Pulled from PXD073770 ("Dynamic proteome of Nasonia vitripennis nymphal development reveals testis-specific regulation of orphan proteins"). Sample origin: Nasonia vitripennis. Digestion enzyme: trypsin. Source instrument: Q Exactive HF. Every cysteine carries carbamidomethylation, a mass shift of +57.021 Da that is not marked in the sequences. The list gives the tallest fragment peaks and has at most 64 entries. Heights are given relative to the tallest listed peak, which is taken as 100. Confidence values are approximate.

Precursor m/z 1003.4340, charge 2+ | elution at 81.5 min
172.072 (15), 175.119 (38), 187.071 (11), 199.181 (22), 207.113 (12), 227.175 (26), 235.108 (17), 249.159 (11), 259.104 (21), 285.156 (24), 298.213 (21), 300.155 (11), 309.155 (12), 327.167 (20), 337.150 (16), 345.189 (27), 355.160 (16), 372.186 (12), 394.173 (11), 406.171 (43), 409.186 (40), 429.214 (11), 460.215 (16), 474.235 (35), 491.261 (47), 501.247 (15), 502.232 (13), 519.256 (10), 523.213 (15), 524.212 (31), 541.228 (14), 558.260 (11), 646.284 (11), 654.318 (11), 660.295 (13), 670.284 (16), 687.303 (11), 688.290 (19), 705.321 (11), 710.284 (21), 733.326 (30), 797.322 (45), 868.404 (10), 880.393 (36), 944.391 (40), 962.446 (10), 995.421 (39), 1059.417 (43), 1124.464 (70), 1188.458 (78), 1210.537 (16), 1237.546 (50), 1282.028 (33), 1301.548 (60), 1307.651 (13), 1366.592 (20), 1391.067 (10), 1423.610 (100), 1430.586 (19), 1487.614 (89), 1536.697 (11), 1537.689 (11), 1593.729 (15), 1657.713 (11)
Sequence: FSNGLGEIEDFSWDSM(+15.99)R (confidence 99%)
Modifications: oxidation on M16
Calculated mass: 2004.8524 Da
Intensity explained: 75%
Precursor neutral mass: 2004.853 Da
Order not shown by the fragments: F1-S2, S15-M16
Fragment annotation:
172.072 → int. NG
175.119 → y1
187.071 → int. GE
207.113 → a2
235.108 → b2
259.104 → int. SNG
285.156 → int. NGL
300.155 → int. LGE
345.189 → y3-64
372.186 → int. SNGL
406.171 → b4
409.186 → y3
460.215 → y4-64
491.261 → a5
501.247 → b5-18
502.232 → b5-17
519.256 → b5
524.212 → y4
687.303 → b7-18
688.290 → b7-17
705.321 → b7
710.284 → y5
733.326 → y6-64
797.322 → y6
880.393 → y7-64
944.391 → y7
995.421 → y8-64
1059.417 → y8
1124.464 → y9-64
1188.458 → y9
1237.546 → y10-64
1301.548 → y10
1366.592 → y11-64
1423.610 → y12-64
1430.586 → y11
1487.614 → y12
1536.697 → y13-64
1537.689 → y13-64 isotope
1657.713 → y14